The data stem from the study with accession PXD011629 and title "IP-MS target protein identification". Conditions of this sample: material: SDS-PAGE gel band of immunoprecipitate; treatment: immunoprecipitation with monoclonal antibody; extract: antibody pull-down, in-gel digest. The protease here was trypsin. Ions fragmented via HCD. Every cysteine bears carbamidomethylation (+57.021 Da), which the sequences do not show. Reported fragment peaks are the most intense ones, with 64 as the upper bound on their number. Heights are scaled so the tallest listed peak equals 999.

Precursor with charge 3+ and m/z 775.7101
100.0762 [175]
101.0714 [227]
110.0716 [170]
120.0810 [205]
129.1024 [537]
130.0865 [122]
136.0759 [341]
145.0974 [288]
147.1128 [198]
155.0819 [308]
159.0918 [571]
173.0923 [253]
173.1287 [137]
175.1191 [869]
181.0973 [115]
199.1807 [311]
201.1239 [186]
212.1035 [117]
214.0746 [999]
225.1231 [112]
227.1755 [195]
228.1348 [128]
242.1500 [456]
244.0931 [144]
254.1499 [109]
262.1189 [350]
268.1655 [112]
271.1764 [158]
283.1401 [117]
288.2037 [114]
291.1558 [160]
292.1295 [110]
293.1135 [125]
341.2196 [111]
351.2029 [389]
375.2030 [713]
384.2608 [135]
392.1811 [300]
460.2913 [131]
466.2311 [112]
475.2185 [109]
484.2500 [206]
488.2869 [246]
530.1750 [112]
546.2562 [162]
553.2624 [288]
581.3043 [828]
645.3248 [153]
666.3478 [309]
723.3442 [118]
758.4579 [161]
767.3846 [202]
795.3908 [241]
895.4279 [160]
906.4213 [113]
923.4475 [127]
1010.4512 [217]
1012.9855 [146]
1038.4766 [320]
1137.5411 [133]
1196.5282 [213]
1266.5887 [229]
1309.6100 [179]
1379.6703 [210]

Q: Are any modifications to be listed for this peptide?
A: Yes, report deamidation on N18.

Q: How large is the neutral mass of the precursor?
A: Mass (neutral) 2324.108 Da, computed as (m/z − 1.00728) × 3.

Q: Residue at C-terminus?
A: K, that is, lysine.

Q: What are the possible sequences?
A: ATQDSDTVKLEVDQELSN[Deamidated]GFK
Estimated confidence: firm, 99%
Other possibilities: none found

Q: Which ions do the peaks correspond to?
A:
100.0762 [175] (none)
101.0714 [227] (Imm-Q)
110.0716 [170] (none)
120.0810 [205] (Imm-F)
129.1024 [537] (y1-H2O+)
130.0865 [122] (y1-NH3+)
136.0759 [341] (none)
145.0974 [288] (a2+)
147.1128 [198] (y1+)
155.0819 [308] (b2-H2O+)
159.0918 [571] (none)
173.0923 [253] (b2+)
173.1287 [137] (none)
175.1191 [869] (none)
181.0973 [115] (none)
199.1807 [311] (none)
201.1239 [186] (none)
212.1035 [117] (none)
214.0746 [999] (none)
225.1231 [112] (none)
227.1755 [195] (none)
228.1348 [128] (none)
242.1500 [456] (none)
244.0931 [144] (none)
254.1499 [109] (none)
262.1189 [350] (none)
268.1655 [112] (none)
271.1764 [158] (none)
283.1401 [117] (b3-H2O+)
288.2037 [114] (none)
291.1558 [160] (none)
292.1295 [110] (none)
293.1135 [125] (none)
341.2196 [111] (none)
351.2029 [389] (y3+)
375.2030 [713] (none)
384.2608 [135] (none)
392.1811 [300] (none)
460.2913 [131] (none)
466.2311 [112] (y4+)
475.2185 [109] (none)
484.2500 [206] (none)
488.2869 [246] (none)
530.1750 [112] (none)
546.2562 [162] (none)
553.2624 [288] (y5+)
581.3043 [828] (none)
645.3248 [153] (none)
666.3478 [309] (y6+)
723.3442 [118] (none)
758.4579 [161] (none)
767.3846 [202] (none)
795.3908 [241] (y7+)
895.4279 [160] (none)
906.4213 [113] (y8-NH3+)
923.4475 [127] (y8+)
1010.4512 [217] (none)
1012.9855 [146] (y18++)
1038.4766 [320] (y9+)
1137.5411 [133] (y10+)
1196.5282 [213] (none)
1266.5887 [229] (y11+)
1309.6100 [179] (none)
1379.6703 [210] (y12+)

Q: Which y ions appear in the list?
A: y1, y3, y4, y5, y6, y7, y8, y9, y10, y11, y12 and y18.

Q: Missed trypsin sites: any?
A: The count is 1, after K9.

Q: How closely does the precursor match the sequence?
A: m/z (calc) = 775.7079; error = +2.8 ppm.

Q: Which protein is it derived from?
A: Torsin-1A-interacting protein 1 (TOR1AIP1, Q5JTV8, Homo sapiens), residues 450 to 470.